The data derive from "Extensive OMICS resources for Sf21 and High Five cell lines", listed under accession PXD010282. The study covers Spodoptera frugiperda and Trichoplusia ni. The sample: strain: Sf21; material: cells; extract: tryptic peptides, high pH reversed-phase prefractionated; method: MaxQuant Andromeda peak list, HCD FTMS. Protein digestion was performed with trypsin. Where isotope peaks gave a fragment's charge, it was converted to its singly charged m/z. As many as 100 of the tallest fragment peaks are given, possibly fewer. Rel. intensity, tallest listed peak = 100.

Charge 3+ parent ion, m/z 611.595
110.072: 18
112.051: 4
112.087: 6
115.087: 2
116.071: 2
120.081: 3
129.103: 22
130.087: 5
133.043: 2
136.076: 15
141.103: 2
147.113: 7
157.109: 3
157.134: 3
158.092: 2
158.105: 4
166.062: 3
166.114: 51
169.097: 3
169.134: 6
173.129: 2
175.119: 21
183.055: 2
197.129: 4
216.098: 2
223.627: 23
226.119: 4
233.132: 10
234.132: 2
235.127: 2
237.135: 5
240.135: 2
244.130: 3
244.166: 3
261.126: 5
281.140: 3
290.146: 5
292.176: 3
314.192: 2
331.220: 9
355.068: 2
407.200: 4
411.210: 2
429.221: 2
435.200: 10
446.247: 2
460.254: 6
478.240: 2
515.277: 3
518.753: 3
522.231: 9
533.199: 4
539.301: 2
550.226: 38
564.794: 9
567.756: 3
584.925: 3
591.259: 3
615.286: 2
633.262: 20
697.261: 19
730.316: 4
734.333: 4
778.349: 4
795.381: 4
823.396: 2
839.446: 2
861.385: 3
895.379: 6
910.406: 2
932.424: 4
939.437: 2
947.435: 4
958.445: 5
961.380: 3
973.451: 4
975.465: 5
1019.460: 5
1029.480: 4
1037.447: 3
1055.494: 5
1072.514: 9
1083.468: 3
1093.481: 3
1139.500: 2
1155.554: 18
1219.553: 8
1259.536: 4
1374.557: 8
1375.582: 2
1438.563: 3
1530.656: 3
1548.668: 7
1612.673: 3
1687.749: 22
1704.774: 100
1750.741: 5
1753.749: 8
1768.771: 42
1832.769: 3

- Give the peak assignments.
  175.119 → y1 +R
331.220 → y2 +R
166.114 → y2(2+)
446.247 → y3 +D
223.627 → y3(2+)
281.140 → y4(2+) +D
795.381 → y6 +YA
435.200 → b3 +RYD
550.226 → b4 +D
697.261 → b5 +M(+15.99)
157.109 → y1-H2O
158.092 → y1-NH3
314.192 → y2-NH3
429.221 → y3-NH3
615.286 → y5-NH3
778.349 → y6-NH3
975.465 → y8-CH4SO
1072.514 → y9-CH4SO
1219.553 → y10-CH4SO
1612.673 → y13-CH4SO
533.199 → b4-NH3
633.262 → b5-CH4SO
730.316 → b6-CH4SO
1438.563 → b12-CH4SO
292.176 → a2
407.200 → a3
522.231 → a4
1832.769 → p
112.087 → Imm-R-NH3
136.076 → Imm-Y

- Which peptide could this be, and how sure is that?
  * RYDDM(+15.99)PPM(+15.99)YADDRR - near certain

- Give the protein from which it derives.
  RNA-binding protein 4.1 isoform X1 (LOC118275408, A0A2H1V535, Spodoptera frugiperda), residues 194 to 207.

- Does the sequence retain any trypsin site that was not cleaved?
  Total missed: 2 (after R1 and R13).

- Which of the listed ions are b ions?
  b3, b4 and b5.